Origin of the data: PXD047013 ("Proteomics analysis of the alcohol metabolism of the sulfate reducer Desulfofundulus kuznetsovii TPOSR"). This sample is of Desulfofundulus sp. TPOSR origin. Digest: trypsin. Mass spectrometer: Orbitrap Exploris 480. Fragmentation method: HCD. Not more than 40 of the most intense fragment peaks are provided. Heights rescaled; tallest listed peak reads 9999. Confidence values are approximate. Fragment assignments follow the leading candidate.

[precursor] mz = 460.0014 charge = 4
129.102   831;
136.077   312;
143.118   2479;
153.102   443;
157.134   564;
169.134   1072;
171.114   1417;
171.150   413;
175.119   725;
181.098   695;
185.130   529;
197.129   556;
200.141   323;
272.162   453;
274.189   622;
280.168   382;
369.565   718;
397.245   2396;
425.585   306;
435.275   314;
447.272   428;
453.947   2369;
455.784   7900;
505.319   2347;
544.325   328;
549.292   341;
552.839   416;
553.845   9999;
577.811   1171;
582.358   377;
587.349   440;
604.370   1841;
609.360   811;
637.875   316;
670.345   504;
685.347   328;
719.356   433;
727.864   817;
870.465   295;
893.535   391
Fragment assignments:
mz,ion
157.13,a2
175.12,y1
185.13,b2
577.81,y11(2+)
670.35,y13(2+)
685.35,y5
719.36,y14-NH3(2+)
727.86,y14(2+)
870.47,y7
Best match: IAVVDGQGGGIGKHIMER
Posterior probability: 0.90
Modified residues: none
Chemical formula: C78H133N25O24S
Monoisotopic mass: 1835.9676 Da
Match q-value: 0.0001